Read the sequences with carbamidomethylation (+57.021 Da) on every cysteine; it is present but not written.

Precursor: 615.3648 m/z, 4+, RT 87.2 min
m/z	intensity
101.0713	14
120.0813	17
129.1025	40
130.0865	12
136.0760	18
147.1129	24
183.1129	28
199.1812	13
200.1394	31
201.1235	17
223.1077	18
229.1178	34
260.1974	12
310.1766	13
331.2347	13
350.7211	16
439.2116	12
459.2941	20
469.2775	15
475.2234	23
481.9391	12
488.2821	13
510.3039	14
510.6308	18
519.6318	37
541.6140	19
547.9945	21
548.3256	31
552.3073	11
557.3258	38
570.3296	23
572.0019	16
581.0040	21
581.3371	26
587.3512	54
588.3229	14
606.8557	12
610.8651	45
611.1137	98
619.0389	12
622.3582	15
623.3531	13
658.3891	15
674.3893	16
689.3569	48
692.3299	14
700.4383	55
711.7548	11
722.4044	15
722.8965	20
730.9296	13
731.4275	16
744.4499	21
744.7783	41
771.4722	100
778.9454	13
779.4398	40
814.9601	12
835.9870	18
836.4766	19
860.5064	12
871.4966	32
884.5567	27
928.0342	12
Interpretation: QVVELAVKEHKAEILALQQALK
Estimated confidence: very likely
Modified residues: none
Theoretical neutral mass: 2457.4319 Da
Explained intensity: 59%
Bonds covered: 10 of 21
From protein: Citron Rho-interacting kinase (CIT, O14578)
Taxon: Homo sapiens
Order not fixed by the main ion series: Q1-V2, V3-V7, K8-I14
Peak identities: 101.0713 is a1; 129.1025 is y1-H2O; 130.0865 is y1-NH3; 147.1129 is y1; 200.1394 is a2; 201.1235 is int(VE-CO); 229.1178 is int(VE); 260.1974 is y2; 310.1766 is b3-NH3; 331.2347 is y3; 350.7211 is y6++; 459.2941 is y4; 552.3073 is b5-NH3; 570.3296 is y5-NH3; 587.3512 is y5; 610.8651 is parent-H2O++++; 611.1137 is parent-NH3++++; 622.3582 is b6-H2O; 700.4383 is y6; 722.4044 is b7-NH3; 722.8965 is b13-NH3++; 744.4499 is y20+++; 744.7783 is y20+++ isotope; 771.4722 is y7; 778.9454 is b14-H2O++; 779.4398 is b14-NH3++; 835.9870 is b15-NH3++; 860.5064 is y15++; 871.4966 is b16-NH3++; 884.5567 is y8; 928.0342 is b17-NH3++

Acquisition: In terms of species, the sample is from Homo sapiens. Sample conditions: material: cultured breast cancer cells. The protease used was trypsin. Peptides were fragmented with HCD.